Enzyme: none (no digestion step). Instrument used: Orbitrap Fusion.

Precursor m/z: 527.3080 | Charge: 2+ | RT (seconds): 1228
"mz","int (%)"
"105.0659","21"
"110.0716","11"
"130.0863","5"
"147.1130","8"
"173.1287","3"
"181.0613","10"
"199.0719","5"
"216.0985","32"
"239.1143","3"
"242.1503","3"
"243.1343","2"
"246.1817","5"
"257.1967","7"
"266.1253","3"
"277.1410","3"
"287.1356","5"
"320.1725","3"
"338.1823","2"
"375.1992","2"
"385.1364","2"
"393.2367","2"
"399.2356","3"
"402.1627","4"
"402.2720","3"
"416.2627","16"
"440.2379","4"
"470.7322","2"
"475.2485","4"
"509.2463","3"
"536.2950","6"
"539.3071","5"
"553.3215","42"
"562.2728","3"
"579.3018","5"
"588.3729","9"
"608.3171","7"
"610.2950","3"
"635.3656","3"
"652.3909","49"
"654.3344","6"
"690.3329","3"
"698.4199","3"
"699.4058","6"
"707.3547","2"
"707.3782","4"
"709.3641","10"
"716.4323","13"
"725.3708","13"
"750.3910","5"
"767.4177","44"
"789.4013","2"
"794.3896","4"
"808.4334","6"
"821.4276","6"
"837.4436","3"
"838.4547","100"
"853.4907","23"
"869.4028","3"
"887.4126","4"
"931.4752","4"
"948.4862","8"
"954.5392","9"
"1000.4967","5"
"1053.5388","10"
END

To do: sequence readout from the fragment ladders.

The neutral mass calculated from the precursor m/z 527.3080 and charge 2+ is 1052.601 Da.

Beginning at water plus a proton (19.018), read the y ions from the C-terminus:
y1 147.1130: +128.0952 = K
y2 246.1817: +99.0687 = V
y(n) 402.2720: +156.0903 = possibly R, or G + V
y(n) 588.3729: +186.1009 = possibly S + V
y(n) 716.4323: +128.0594 = Q
y(n) 853.4907: +137.0584 = H
y(n) 954.5392: +101.0485 = T
From the last y ion to the whole peptide (MH+): 99.07 = V

b-ion series, N-terminus onward, starting at 1.007 (a proton):
b(n) 338.1823: +337.1750 = residues not identified by this step
b(n) 709.3641: +371.1818 = residues not identified by this step
b(n) 808.4334: +99.0693 = V
MH+ less water exceeds the last b ion by 227.16, corresponding to possibly K + V

Joining the ladders at b 709.3641 and y 402.2720: 57.02 = G

Putting the steps together: VTHQ<186.1009>GVVK. This is not a full sequence.

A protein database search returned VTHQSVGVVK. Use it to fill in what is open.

- SV: calculated 186.100, observed 186.1009
Its calculated mass is 1052.598 Da, and the precursor gives 1052.601.

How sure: confident
Peak assignments: 147.1130 is y_1; 246.1817 is y_2; 402.2720 is y_4; 588.3729 is y_6; 716.4323 is y_7; 853.4907 is y_8; 954.5392 is y_9; 338.1823 is b_3; 277.1410 is b_5^2; 709.3641 is b_7; 808.4334 is b_8; 130.0863 is y_1-NH3; 698.4199 is y_7-H2O; 699.4058 is y_7-NH3; 320.1725 is b_3-H2O; 173.1287 is a_2; 110.0716 is imm. H
Looks chimeric with: SQADVHRQI, charge 2, m/z 527.28; its peaks: 216.0985 is b_2; 287.1356 is b_3; 402.1627 is b_4; 416.2627 is y_3; 553.3215 is y_4; 652.3909 is y_5; 767.4177 is y_6; 794.3896 is b_7; 838.4547 is y_7